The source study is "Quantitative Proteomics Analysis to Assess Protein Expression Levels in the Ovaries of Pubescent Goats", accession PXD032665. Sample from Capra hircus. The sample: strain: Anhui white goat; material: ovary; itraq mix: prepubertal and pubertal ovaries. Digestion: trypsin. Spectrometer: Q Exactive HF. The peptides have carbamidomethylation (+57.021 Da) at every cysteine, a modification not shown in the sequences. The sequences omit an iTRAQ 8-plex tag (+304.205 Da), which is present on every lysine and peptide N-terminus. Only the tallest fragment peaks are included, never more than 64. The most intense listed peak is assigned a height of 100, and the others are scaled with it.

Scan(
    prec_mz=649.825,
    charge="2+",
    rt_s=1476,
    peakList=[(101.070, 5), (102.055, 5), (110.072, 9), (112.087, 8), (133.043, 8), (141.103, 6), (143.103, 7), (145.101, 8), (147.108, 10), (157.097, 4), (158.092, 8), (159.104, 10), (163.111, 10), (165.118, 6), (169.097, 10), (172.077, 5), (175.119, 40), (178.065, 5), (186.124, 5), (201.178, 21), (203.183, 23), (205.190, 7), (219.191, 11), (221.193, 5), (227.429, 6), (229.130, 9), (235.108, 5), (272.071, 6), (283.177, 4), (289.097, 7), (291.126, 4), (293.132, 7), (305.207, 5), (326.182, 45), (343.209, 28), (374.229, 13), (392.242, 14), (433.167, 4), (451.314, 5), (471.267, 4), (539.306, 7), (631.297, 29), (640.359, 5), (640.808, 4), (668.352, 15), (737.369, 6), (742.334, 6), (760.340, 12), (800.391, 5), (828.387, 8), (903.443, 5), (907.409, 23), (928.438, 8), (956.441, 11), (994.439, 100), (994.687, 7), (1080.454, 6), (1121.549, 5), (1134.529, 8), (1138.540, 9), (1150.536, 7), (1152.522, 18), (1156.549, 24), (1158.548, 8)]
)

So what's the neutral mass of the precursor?
A neutral mass of 1297.635 Da follows from (m/z − 1.00728) × 2.

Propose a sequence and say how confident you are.
SFECQPAR (0.99)

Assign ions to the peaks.
mz,ion
101.070,imm(Q)
102.055,imm(E)
112.087,imm(R-17)
133.043,imm(C(cam))
158.092,y1-17
175.119,y1
229.130,y2-17
326.182,y3-17
343.209,y3
392.242,b1
471.267,y4
539.306,b2
631.297,y5
640.359,a3
668.352,b3
742.334,y6-18
760.340,y6
800.391,a4
828.387,b4
907.409,y7
956.441,b5

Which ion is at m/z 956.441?
m/z 956.441 is due to b5, that is, the first 5 residues (SFECQ), charge 1+.